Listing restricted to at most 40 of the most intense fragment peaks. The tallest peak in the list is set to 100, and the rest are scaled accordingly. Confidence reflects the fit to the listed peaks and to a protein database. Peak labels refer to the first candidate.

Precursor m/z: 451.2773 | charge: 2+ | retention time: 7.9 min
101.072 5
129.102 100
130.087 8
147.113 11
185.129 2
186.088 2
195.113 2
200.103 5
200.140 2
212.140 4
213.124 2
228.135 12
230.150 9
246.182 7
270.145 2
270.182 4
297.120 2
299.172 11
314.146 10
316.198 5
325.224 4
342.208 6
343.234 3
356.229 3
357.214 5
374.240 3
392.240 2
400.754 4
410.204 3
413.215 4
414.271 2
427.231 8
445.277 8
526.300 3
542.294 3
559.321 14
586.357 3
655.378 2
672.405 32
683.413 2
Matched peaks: 147.113 y1 +K | 246.182 y2 +V | 374.240 y3 +Q | 445.277 y4 +A | 559.321 y5 +N | 672.405 y6 +L | 400.754 y7^2 +K | 230.150 b2 +TK | 343.234 b3 +L | 129.102 y1-H2O | 130.087 y1-NH3 | 356.229 y3-H2O | 357.214 y3-NH3 | 542.294 y5-NH3 | 655.378 y6-NH3 | 392.240 y7-NH3^2 | 212.140 b2-H2O | 213.124 b2-NH3 | 325.224 b3-H2O | 299.172 int(LNA) | 314.146 int(NAQ) | 413.215 int(NAQV) | 427.231 int(LNAQ) | 101.072 imm Q
Call: TKLNAQVK
How sure: 99%
Calculated monoisotopic mass: 900.5393 Da
Precursor mass error: +0.9 ppm
Species: Mus musculus
Measured neutral mass: 900.540 Da
Stretches of unproven order: none

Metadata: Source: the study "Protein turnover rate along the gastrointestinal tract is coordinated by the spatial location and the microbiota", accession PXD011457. The sample was sourced from Mus musculus. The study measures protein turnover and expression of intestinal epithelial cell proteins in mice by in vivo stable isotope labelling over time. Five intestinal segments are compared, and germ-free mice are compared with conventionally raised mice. Experimental condition: fraction: SAX fraction pH 11. The protease used was trypsin. MS2 fragmentation method: HCD.